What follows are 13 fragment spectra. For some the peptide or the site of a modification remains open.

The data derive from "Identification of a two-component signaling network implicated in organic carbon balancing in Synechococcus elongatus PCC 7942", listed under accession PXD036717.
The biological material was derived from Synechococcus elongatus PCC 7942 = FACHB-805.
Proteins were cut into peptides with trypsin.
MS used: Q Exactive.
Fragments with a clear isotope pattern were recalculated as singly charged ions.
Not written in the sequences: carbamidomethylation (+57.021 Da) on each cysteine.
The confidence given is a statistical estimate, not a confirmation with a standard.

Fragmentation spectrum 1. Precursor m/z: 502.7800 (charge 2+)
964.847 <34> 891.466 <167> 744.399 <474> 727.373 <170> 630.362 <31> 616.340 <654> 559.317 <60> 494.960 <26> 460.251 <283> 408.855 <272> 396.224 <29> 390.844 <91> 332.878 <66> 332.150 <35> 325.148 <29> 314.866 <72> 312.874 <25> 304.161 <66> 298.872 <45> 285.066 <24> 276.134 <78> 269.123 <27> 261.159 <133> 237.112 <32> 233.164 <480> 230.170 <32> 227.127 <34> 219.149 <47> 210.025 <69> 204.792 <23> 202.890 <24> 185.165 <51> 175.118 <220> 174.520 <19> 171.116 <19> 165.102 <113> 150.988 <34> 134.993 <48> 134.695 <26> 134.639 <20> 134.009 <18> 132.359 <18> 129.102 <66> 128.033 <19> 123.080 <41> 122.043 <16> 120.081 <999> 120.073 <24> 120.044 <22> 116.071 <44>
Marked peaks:
* 120.081 = imm F
* 616.340 = y6
* 233.164 = a2
* 744.399 = y7
* 460.251 = y4
* 175.118 = y1
* 727.373 = y7-NH3
* 891.466 = y8
* 261.159 = b2
* 276.134 = int(FQ)
* 304.161 = y2
* 559.317 = y5
Best candidate: IFQGVGVER [confident]
PTMs: none; Backbone bonds with an ion: 7 of 8; Observed mass: 1003.545 Da

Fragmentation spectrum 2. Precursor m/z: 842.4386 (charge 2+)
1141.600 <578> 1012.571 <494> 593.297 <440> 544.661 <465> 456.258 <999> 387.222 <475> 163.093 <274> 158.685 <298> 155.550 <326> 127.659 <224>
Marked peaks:
* 456.258 = y4
* 1141.600 = y10
* 1012.571 = y9
Best candidate: ITNVDEFPVNVPPSR [possible]
Observed mass: 1682.863 Da

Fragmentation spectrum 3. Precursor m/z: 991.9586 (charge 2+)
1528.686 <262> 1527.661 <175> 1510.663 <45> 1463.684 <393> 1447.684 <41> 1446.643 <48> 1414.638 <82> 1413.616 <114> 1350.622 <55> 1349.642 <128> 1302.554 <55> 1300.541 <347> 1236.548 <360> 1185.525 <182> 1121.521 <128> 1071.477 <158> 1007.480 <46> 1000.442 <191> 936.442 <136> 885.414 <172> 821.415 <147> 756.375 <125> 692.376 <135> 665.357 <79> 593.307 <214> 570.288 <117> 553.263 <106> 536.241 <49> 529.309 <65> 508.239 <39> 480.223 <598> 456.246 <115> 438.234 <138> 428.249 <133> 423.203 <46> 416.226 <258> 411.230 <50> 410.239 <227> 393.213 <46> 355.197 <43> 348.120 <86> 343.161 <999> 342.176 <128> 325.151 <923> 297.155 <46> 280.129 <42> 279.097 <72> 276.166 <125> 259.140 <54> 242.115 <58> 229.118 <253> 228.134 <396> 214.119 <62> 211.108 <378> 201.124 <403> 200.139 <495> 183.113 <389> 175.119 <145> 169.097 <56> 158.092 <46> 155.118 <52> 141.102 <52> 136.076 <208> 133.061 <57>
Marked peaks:
* 343.161 = b3
* 325.151 = b3-H2O
* 480.223 = y4
* 200.139 = int(NI-CO)
* 201.124 = a2
* 228.134 = int(NI)
* 1463.684 = y13-CH4SO
* 211.108 = b2-H2O
* 1236.548 = y11-CH4SO
* 1300.541 = y11
* 416.226 = y4-CH4SO
* 229.118 = b2
* 593.307 = y5
* 136.076 = imm Y
* 1000.442 = y8
* 1185.525 = y10
* 1527.661 = y13
* 885.414 = y7
* 1071.477 = y9
* 821.415 = y7-CH4SO
* 175.119 = y1
* 438.234 = b4-H2O
* 936.442 = y8-CH4SO
* 692.376 = y6-CH4SO
* 428.249 = a4
* 342.176 = int(NIN)
* 1349.642 = y12-CH4SO
* 1121.521 = y10-CH4SO
* 756.375 = y6
* 276.166 = y2
* 570.288 = b5
* 456.246 = b4
* 553.263 = b5-NH3
* 665.357 = b6-H2O
* 529.309 = y5-CH4SO
* 214.119 = int(VN)
* 259.140 = y2-NH3
* 536.241 = y9^2
* 1007.480 = y9-CH4SO
* 423.203 = y3
* 158.092 = y1-NH3
* 1510.663 = y13-NH3
Best candidate: EVNINLDNADEYIGM(ox)TR [confident]
PTMs: oxidation on M15; Backbone bonds with an ion: 15 of 16; Observed mass: 1981.903 Da

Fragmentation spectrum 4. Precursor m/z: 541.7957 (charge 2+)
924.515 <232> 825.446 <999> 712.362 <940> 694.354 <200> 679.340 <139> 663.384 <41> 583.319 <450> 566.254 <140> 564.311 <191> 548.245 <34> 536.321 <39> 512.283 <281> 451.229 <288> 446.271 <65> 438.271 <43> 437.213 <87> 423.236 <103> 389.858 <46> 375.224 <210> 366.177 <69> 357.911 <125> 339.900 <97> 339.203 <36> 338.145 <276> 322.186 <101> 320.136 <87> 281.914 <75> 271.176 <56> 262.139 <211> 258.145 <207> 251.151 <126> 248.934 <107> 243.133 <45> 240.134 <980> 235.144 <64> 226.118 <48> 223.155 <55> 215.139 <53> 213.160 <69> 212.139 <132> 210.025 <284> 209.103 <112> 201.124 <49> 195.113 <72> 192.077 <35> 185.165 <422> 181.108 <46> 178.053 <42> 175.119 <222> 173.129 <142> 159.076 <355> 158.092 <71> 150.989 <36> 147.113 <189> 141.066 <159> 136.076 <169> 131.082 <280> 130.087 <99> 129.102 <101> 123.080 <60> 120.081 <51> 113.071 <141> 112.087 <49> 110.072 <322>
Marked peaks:
* 825.446 = y7
* 240.134 = b3-H2O
* 712.362 = y6
* 583.319 = y5
* 185.165 = int(VI-CO)
* 159.076 = b2
* 110.072 = imm H
* 451.229 = int(IEAH)
* 512.283 = y4
* 131.082 = a2
* 338.145 = int(EAH)
* 924.515 = y8
* 262.139 = y2
* 375.224 = y3
* 258.145 = b3
* 694.354 = y6-H2O
* 147.113 = y1
* 141.066 = b2-H2O
* 173.129 = int(TV-CO)
* 251.151 = int(HL)
* 209.103 = int(AH)
* 322.186 = int(AHL)
* 129.102 = y1-H2O
* 130.087 = y1-NH3
* 437.213 = int(AHLD)
* 320.136 = int(EAH-H2O)
* 366.177 = int(HLD)
* 213.160 = int(VI)
* 223.155 = int(HL-CO)
* 215.139 = int(IE-CO)
* 201.124 = int(TV)
* 181.108 = int(AH-CO)
* 243.133 = int(IE)
Best candidate: GTVIEAHLDK [confident]
PTMs: none; Backbone bonds with an ion: 8 of 9; Observed mass: 1081.577 Da

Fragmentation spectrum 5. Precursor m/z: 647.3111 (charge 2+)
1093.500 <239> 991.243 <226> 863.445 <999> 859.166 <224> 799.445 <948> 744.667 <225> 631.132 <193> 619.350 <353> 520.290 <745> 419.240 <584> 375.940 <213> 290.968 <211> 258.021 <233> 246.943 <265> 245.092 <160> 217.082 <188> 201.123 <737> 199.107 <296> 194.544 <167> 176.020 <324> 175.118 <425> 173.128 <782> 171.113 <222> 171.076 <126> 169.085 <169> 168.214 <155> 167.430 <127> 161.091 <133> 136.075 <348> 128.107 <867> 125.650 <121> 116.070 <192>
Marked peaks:
* 863.445 = y7
* 799.445 = y7-CH4SO
* 173.128 = a2
* 520.290 = y4
* 201.123 = b2
* 419.240 = y3
* 175.118 = y1
* 619.350 = y5
* 199.107 = int(TP)
* 1093.500 = y9
* 171.113 = int(TP-CO)
* 217.082 = int(TD)
Best candidate: VTDDPM(ox)VTPFR [confident]
PTMs: oxidation on M6; Backbone bonds with an ion: 6 of 10; Observed mass: 1292.608 Da

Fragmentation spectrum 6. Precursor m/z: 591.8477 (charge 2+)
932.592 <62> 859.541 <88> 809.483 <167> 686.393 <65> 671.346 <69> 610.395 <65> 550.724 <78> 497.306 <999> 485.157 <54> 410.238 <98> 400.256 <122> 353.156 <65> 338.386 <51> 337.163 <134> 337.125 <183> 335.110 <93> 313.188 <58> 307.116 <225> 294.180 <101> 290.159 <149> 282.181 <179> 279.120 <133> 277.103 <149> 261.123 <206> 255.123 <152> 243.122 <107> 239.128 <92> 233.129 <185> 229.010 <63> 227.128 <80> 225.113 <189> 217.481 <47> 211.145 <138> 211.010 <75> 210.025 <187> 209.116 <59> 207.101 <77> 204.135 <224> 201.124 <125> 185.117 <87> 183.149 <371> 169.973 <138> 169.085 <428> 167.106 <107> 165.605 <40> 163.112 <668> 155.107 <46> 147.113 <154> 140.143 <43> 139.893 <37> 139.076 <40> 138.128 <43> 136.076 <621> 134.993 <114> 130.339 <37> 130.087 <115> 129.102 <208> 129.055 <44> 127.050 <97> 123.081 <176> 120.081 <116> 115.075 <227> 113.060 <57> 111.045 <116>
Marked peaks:
* 497.306 = y5
* 136.076 = imm Y
* 204.135 = y2
* 129.102 = y1-H2O
* 261.123 = b2
* 233.129 = a2
* 282.181 = int(PLA)
* 809.483 = y8
* 147.113 = y1
* 400.256 = y4
* 130.087 = y1-NH3
* 294.180 = int(PPV)
* 410.238 = int(PLAQ)
* 686.393 = b6
* 610.395 = y6
* 313.188 = int(LAQ)
Best candidate: YPLAQLPPVGK [confident]
PTMs: none; Backbone bonds with an ion: 7 of 10; Observed mass: 1181.681 Da

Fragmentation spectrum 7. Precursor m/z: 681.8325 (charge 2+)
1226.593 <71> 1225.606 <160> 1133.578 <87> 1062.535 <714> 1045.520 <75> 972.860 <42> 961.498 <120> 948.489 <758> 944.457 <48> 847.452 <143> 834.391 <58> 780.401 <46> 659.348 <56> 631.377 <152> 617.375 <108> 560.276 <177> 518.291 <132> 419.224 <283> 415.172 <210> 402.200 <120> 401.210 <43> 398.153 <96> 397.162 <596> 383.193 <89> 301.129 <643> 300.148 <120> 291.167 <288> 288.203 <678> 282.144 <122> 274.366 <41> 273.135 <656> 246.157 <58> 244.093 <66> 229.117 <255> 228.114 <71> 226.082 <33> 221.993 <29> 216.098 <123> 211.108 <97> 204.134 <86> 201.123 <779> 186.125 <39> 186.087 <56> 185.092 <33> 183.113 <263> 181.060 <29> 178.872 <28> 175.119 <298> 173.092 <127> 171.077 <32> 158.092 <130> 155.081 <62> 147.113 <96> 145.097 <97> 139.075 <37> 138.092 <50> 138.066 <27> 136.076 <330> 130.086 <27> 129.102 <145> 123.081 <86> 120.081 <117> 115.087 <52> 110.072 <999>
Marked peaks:
* 110.072 = imm H
* 948.489 = y10
* 1062.535 = y11
* 273.135 = a2
* 301.129 = b2
* 397.162 = b3-H2O
* 136.076 = imm Y
* 175.119 = y1
* 415.172 = b3
* 1225.606 = y12
* 158.092 = y1-NH3
* 173.092 = int(AT)
* 145.097 = int(AT-CO)
* 155.081 = int(AT-H2O)
* 780.401 = y8
Best candidate: HYNPAGATGYGVR [probable]
PTMs: none; Backbone bonds with an ion: 5 of 12; Observed mass: 1361.650 Da

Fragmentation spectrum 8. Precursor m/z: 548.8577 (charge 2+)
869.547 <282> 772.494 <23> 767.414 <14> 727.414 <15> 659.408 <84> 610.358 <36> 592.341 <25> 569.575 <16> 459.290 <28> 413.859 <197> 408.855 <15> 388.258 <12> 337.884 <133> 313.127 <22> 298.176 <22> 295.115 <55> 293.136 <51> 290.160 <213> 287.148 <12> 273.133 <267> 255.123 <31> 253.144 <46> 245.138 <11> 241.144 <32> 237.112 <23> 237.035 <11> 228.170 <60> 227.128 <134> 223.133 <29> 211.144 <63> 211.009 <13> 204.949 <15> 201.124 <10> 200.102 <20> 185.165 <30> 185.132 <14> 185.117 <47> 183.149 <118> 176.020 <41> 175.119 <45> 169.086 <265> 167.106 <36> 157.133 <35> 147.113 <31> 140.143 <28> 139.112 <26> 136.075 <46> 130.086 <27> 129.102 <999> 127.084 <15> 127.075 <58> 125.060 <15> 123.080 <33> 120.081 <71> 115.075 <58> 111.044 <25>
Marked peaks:
* 129.102 = y1-H2O
* 869.547 = y8
* 659.408 = y6
* 211.144 = b2-NH3
* 228.170 = b2
* 147.113 = y1
* 459.290 = y4
* 130.086 = y1-NH3
* 772.494 = y7
* 388.258 = y3
Best candidate: VKPLSLAQLK [probable]
PTMs: none; Backbone bonds with an ion: 6 of 9; Observed mass: 1095.701 Da

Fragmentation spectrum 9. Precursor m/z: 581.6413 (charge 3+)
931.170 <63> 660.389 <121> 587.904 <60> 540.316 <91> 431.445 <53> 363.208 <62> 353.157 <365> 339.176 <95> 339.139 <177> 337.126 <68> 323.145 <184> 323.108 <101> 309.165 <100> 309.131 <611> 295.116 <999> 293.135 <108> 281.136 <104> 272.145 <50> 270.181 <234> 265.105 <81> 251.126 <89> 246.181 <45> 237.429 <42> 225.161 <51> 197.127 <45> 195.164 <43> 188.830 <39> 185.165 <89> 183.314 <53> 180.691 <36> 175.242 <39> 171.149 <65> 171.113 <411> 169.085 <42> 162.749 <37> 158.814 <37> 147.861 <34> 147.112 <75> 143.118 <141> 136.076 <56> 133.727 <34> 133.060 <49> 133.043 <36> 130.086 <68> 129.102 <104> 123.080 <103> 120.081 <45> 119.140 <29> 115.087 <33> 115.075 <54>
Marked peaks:
* 171.113 = b2
* 270.181 = b3
* 143.118 = a2
* 660.389 = y6
* 129.102 = y1-H2O
* 540.316 = b7
* 147.112 = y1
* 130.086 = y1-NH3
* 246.181 = y2
* 133.043 = imm C(cam)
Best candidate: VAVVGGGPAGSCAAETLVK [probable]
PTMs: only the fixed ones; Backbone bonds with an ion: 6 of 18; Observed mass: 1741.902 Da

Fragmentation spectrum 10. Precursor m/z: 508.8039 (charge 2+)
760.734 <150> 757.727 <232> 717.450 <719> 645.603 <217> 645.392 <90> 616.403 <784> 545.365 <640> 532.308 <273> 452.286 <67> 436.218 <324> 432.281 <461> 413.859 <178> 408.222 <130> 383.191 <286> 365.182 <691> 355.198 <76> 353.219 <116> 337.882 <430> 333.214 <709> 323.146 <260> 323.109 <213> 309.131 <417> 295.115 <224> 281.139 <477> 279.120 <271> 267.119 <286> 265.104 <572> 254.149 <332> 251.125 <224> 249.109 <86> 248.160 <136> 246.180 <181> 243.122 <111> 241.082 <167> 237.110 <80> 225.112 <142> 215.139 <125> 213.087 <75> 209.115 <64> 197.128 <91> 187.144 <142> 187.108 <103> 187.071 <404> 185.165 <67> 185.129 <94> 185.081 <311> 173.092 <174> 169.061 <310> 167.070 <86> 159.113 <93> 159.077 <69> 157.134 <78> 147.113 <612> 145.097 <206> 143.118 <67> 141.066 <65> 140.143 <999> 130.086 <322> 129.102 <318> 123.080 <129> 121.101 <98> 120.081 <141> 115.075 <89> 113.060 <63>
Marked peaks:
* 616.403 = y6
* 717.450 = y7
* 333.214 = y3
* 545.365 = y5
* 147.113 = y1
* 432.281 = y4
* 187.071 = b2
* 130.086 = y1-NH3
* 129.102 = y1-H2O
* 169.061 = b2-H2O
* 383.191 = b4-H2O
* 246.180 = y2
* 159.077 = a2
Best candidate: EGLTAIVSVK [confident]
PTMs: none; Backbone bonds with an ion: 8 of 9; Observed mass: 1015.593 Da

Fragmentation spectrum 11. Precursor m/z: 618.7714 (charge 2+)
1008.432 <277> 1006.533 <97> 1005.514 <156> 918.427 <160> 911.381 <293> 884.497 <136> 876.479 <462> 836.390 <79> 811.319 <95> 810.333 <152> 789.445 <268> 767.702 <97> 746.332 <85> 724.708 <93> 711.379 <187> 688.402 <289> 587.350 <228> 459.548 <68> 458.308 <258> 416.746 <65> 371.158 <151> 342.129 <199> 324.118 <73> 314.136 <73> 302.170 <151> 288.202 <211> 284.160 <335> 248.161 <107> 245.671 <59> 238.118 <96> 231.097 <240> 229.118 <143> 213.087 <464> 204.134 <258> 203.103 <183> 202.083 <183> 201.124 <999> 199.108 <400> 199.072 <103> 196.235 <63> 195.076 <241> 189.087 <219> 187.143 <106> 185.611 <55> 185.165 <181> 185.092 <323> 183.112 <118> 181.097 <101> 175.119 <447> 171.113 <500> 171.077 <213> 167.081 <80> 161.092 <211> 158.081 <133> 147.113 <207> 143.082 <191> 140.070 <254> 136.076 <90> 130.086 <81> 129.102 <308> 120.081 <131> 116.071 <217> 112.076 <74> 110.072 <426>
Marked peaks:
* 201.124 = a2
* 129.102 = y1-H2O
* 911.381 = y9
* 1008.432 = y10
* 204.134 = y2
* 147.113 = y1
* 810.333 = y8
* 229.118 = b2
* 746.332 = y8-CH4SO
* 130.086 = y1-NH3
Best candidate: DLPTGDTAM(ox)DGK [probable]
PTMs: oxidation on M9; Backbone bonds with an ion: 5 of 11; Observed mass: 1235.528 Da

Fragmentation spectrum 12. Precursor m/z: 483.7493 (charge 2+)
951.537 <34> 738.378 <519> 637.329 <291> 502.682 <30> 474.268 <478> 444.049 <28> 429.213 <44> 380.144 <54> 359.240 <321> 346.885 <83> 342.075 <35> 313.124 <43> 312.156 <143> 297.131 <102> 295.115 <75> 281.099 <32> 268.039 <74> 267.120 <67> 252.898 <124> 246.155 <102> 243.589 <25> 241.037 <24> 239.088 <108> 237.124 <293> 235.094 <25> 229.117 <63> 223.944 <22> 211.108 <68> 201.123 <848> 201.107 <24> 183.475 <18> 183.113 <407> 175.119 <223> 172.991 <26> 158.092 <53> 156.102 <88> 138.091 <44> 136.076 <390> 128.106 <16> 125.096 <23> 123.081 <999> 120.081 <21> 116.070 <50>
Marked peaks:
* 201.123 = a2
* 738.378 = y6
* 474.268 = y4
* 136.076 = imm Y
* 359.240 = y3
* 637.329 = y5
* 175.119 = y1
* 312.156 = b3-H2O
* 246.155 = y2
* 211.108 = b2-H2O
* 229.117 = b2
* 380.144 = int(TYD)
* 158.092 = y1-NH3
Best candidate: EVTYDLAR [confident]
PTMs: none; Backbone bonds with an ion: 6 of 7; Observed mass: 965.484 Da

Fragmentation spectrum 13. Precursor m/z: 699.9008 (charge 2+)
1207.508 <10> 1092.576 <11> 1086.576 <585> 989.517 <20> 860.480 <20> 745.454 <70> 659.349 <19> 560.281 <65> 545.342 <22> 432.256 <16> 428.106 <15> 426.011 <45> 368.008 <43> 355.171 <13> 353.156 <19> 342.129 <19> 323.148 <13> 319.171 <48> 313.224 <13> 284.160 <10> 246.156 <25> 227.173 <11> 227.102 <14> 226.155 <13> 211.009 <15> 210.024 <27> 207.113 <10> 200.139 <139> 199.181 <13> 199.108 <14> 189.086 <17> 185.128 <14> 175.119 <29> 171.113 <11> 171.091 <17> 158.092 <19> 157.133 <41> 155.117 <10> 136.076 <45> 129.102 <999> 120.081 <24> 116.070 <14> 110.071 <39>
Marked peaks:
* 1086.576 = y10
* 745.454 = y7
* 319.171 = y3
* 157.133 = a2
* 175.119 = y1
* 545.342 = y5
* 860.480 = y8
* 989.517 = y9
* 158.092 = y1-NH3
* 342.129 = int(PED)
* 432.256 = y4
* 185.128 = b2
* 313.224 = b3
Best candidate: LAKPEDSILIGSR [confident]
PTMs: none; Backbone bonds with an ion: 9 of 12; Observed mass: 1397.787 Da